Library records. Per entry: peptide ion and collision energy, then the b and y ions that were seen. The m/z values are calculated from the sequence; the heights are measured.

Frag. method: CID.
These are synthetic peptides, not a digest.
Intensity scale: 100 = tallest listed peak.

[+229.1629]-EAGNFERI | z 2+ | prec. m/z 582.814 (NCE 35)
288.203	37	y2
359.213	39	b1
403.711	2	y7^2
417.246	4	y3
430.250	26	b2
487.271	16	b3
517.267	75	b7^2
564.314	7	y4
601.314	51	b4
678.357	3	y5
735.378	18	y6
748.383	52	b5
806.416	50	y7
877.425	100	b6

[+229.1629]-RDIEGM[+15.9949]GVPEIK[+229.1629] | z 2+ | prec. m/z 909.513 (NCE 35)
376.276	25	y1
386.271	8	b1
489.360	37	y2
501.298	19	b2
502.755	5	b7^2
600.816	2	b9^2
614.382	5	b3
618.402	3	y3
665.337	7	b10^2
715.455	100	y4
716.881	20	y11^2
721.879	6	b11^2
743.425	66	b4
800.446	8	b5
814.524	5	y5
871.545	10	y6
947.482	4	b6
1004.503	3	b7
1018.580	1	y7
1075.602	43	y8
1103.572	48	b8
1200.624	1	b9
1204.645	2	y9
1317.729	16	y10
1329.667	27	b10
1432.755	8	y11
1442.751	12	b11

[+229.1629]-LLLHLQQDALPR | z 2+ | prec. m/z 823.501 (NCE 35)
272.172	5	y2
343.254	31	b1
385.256	4	y3
456.338	100	b2
474.316	7	b6^2
538.345	4	b7^2
539.294	7	y9^2
569.422	40	b3
571.320	6	y5
595.836	15	y10^2
631.377	20	b9^2
687.919	6	b10^2
699.378	10	y6
706.481	34	b4
736.445	2	b11^2
827.437	2	y7
940.521	29	y8
947.624	9	b6
1075.682	5	b7
1077.580	51	y9
1190.709	72	b8
1261.747	5	b9
1303.748	19	y11
1374.831	11	b10
1471.883	3	b11

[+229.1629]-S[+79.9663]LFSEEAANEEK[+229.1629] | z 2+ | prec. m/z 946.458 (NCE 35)
376.276	47	y1
397.169	24	b1
445.743	1	y6^2
505.318	37	y2
510.253	4	b2
574.785	2	y8^2
618.301	3	y9^2
634.361	20	y3
657.321	40	b3
744.353	4	b4
748.404	42	y4
819.441	67	y5
873.396	18	b5
890.478	100	y6
1002.438	43	b6
1019.521	66	y7
1073.475	24	b7
1144.512	23	b8
1148.563	35	y8
1235.595	71	y9
1258.555	8	b9
1382.664	36	y10
1387.598	13	b10
1495.748	34	y11
1516.641	18	b11

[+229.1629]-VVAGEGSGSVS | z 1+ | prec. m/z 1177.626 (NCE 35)
329.239	3	b1
428.307	27	b2
499.344	33	b3
556.366	19	b4
679.289	1	y8
685.408	60	b5
742.430	23	b6
750.326	3	y9
829.462	34	b7
849.395	4	y10
886.483	29	b8
973.515	100	b9
1072.584	87	b10

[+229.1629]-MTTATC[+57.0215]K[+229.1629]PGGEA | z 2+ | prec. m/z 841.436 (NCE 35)
333.140	8	y4
361.211	15	b1
430.193	15	y5
462.258	13	b2
563.306	17	b3
626.843	79	b7^2
634.343	15	b4
661.335	1	y11^2
675.370	3	b8^2
703.880	16	b9^2
732.391	21	b10^2
735.391	17	b5
787.451	25	y6
796.912	100	b11^2
895.422	9	b6
947.482	16	y7
1048.529	27	y8
1119.567	14	y9
1220.614	12	y10
1252.679	20	b7
1321.662	19	y11

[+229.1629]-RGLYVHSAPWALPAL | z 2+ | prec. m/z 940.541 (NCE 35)
300.192	5	y3
386.271	2	b1
413.276	3	y4
443.293	1	b2
521.803	3	b7^2
556.377	3	b3
557.322	9	b8^2
605.848	6	b9^2
670.392	1	y6
698.888	37	b10^2
719.440	6	b4
734.407	96	b11^2
767.445	11	y7
790.949	100	b12^2
818.509	15	b5
838.482	4	y8
839.475	12	b13^2
874.994	24	b14^2
955.568	11	b6
1042.599	8	b7
1062.573	6	y10
1113.637	43	b8
1161.641	2	y11
1324.705	1	y12
1396.769	2	b10
1467.806	7	b11
1580.890	25	b12